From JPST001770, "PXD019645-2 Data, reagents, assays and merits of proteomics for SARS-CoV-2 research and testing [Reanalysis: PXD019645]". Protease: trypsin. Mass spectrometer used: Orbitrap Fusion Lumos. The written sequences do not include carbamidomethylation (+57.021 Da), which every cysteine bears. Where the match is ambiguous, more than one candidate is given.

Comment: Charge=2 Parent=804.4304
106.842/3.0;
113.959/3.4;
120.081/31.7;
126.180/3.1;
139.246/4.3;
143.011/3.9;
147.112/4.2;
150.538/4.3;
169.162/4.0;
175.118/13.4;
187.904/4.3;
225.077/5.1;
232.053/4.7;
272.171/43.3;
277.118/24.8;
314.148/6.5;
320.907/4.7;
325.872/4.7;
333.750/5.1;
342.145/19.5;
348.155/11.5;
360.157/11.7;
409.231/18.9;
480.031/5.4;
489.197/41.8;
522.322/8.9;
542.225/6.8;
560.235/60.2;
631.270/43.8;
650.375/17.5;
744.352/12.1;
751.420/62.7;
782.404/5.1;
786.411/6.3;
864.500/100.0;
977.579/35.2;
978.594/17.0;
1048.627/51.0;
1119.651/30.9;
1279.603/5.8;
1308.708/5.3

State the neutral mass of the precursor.
(m/z − 1.00728) × 2 = 1606.846 Da.

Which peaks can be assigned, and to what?
- 120.081: imm. F
- 175.118: y1
- 272.171: y2
- 277.118: internal FE
- 342.145: b3-18
- 348.155: internal FEA
- 360.157: b3
- 409.231: y3
- 489.197: b4
- 522.322: y4
- 542.225: b5-18
- 560.235: b5
- 631.270: b6
- 650.375: y5
- 744.352: b7
- 751.420: y6
- 864.500: y7
- 977.579: y8
- 1048.627: y9
- 1119.651: y10

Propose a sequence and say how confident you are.
(-17.03)-QTFEAAILTQLHPR
P(correct): 0.99